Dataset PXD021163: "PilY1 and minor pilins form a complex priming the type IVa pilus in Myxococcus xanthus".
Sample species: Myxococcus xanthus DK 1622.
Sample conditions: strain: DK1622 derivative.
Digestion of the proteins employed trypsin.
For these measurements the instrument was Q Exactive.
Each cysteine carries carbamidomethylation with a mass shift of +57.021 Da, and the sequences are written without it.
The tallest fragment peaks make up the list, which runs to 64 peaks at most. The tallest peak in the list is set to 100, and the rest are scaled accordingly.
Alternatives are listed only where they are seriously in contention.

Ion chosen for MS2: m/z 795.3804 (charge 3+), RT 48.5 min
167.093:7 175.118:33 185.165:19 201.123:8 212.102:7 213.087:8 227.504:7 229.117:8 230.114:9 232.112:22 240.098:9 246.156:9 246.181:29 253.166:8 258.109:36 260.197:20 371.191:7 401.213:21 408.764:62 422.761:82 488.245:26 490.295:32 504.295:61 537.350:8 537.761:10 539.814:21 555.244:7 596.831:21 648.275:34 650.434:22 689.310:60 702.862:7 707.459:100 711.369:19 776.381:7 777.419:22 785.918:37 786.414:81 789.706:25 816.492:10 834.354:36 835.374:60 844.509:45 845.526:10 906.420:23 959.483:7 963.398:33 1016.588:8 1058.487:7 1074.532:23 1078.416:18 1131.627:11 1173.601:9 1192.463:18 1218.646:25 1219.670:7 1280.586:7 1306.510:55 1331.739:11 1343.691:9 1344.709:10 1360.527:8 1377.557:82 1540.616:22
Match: IRAPVLGHYANNDEWCSPER
Reliability: secure, 99%
Close rivals: none
Calculated monoisotopic mass: 2383.1128 Da | Mass error: +2.8 ppm | Matched intensity: 52% | Backbone bonds with an ion: 14 of 19 | From protein: Dienelactone hydrolase family protein (MXAN_6883, Q1CX75) | Residues: 149-168 | Measured neutral mass: 2383.119 Da
Peak identities:
167.093 7 none
175.118 33 y1
185.165 19 none
201.123 8 none
212.102 7 none
213.087 8 none
227.504 7 none
229.117 8 none
230.114 9 none
232.112 22 none
240.098 9 none
246.156 9 none
246.181 29 none
253.166 8 b2-NH3
258.109 36 none
260.197 20 none
371.191 7 none
401.213 21 y3
408.764 62 none
422.761 82 b8(2+)
488.245 26 y4
490.295 32 none
504.295 61 b9(2+)
537.350 8 b5
537.761 10 none
539.814 21 b10(2+)
555.244 7 none
596.831 21 b11(2+)
648.275 34 y5
650.434 22 b6
689.310 60 none
702.862 7 b13-NH3(2+)
707.459 100 b7
711.369 19 b13(2+)
776.381 7 none
777.419 22 none
785.918 37 none
786.414 81 none
789.706 25 precursor-NH3(3+)
816.492 10 none
834.354 36 y6
835.374 60 none
844.509 45 b8
845.526 10 none
906.420 23 none
959.483 7 none
963.398 33 y7
1016.588 8 none
1058.487 7 none
1074.532 23 none
1078.416 18 y8
1131.627 11 none
1173.601 9 none
1192.463 18 y9
1218.646 25 none
1219.670 7 none
1280.586 7 none
1306.510 55 y10
1331.739 11 none
1343.691 9 none
1344.709 10 none
1360.527 8 y11-NH3
1377.557 82 y11
1540.616 22 y12